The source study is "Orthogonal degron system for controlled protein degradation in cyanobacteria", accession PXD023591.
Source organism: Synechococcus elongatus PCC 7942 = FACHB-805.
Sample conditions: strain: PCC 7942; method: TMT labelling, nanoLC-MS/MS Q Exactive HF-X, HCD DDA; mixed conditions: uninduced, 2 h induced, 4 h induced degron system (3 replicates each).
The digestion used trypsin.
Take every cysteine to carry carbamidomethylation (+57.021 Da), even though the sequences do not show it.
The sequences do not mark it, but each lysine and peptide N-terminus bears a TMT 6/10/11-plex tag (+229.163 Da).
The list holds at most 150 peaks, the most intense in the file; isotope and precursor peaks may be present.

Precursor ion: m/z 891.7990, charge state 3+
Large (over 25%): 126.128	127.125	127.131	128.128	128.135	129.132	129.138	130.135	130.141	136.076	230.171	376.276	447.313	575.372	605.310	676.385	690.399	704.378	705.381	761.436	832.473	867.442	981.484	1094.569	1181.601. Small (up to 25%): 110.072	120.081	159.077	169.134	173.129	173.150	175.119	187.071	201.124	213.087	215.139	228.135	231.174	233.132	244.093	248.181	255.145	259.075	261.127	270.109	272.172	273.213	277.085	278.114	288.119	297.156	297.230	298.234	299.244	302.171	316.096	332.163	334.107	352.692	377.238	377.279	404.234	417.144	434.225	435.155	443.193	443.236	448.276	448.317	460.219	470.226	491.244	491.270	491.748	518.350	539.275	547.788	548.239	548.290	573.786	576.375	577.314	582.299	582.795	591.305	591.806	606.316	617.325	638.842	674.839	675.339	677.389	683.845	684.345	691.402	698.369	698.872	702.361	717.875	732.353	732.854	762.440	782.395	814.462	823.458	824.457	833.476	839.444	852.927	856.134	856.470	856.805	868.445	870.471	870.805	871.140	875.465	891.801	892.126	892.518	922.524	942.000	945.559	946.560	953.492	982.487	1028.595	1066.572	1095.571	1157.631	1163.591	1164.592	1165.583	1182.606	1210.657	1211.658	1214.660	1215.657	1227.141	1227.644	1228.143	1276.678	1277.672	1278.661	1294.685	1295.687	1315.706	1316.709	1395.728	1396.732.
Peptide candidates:
  SSSNVYNLSLTGEM(+15.99)IAADGAAK | 99%
Modifications: oxidation on M14 | Calculated mass: 2672.3733 Da | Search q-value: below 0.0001 | Source protein: Iron deficiency-induced protein A (idiA, Q31L64) | Species: Synechococcus elongatus
Annotated peaks: 127.131 -> reporter, 704.378 -> b5, 575.372 -> y4, 981.484 -> b7, 832.473 -> y7, 230.171 -> tag ion, 127.125 -> reporter, 761.436 -> y6, 447.313 -> y2, 376.276 -> y1, 136.076 -> immonium Y, 867.442 -> b6, 690.399 -> y5, 130.141 -> reporter, 605.310 -> b4, 128.128 -> reporter, 130.135 -> reporter, 1094.569 -> b8, 126.128 -> reporter, 129.138 -> reporter, 676.385 -> a5, 129.132 -> reporter, 1181.601 -> b9, 128.135 -> reporter, 705.381 -> b5 iso1, 870.471 -> prec-CH4SO+++, 982.487 -> b7 iso1, 1163.591 -> b9-H2O, 334.107 -> internal GEM(+15.99), 278.114 -> internal YN, 870.805 -> prec-CH4SO+++ iso1, 833.476 -> y7 iso1, 518.350 -> y3, 1095.571 -> b8 iso1, 945.559 -> y8, 435.155 -> internal TGEM(+15.99), 868.445 -> b6 iso1, 762.440 -> y6 iso1, 1182.606 -> b9 iso1, 277.085 -> internal EM(+15.99), 1164.592 -> b9-H2O iso1, 1294.685 -> b10, 576.375 -> y4 iso1, 691.402 -> y5 iso1, 677.389 -> a5 iso1, 891.801 -> prec+++, 233.132 -> internal M(+15.99)I-CO, 1214.660 -> y11-CH4SO, 288.119 -> internal TGE, 1315.706 -> y12-CH4SO, 1028.595 -> y9-CH4SO, 606.316 -> b4 iso1, 316.096 -> internal GEM(+15.99)-H2O, 1395.728 -> b11, 1276.678 -> b10-H2O, 448.317 -> y2 iso1, 261.127 -> internal M(+15.99)I, 953.492 -> a7, 187.071 -> internal GE, 1277.672 -> b10-H2O iso1, 231.174 -> tag ion iso1, 577.314 -> a4, 159.077 -> internal TG, 377.279 -> y1 iso1, 839.444 -> a6, 228.135 -> internal NL, 491.270 -> b3, 259.075 -> internal EM(+15.99)-H2O, 332.163 -> internal M(+15.99)IA, 173.129 -> internal LS-CO, 1396.732 -> b11 iso1, 946.560 -> y8 iso1, 404.234 -> b2, 1066.572 -> a8, 1295.687 -> b10 iso1, 871.140 -> prec-CH4SO+++ iso2, 201.124 -> internal LS, 814.462 -> y7-H2O, 1316.709 -> y12-CH4SO iso1, 215.139 -> internal LT, 244.093 -> internal ADG, 270.109 -> internal TGE-H2O, 1215.657 -> y11-CH4SO iso1, 302.171 -> internal SLT, 1157.631 -> y10-CH4SO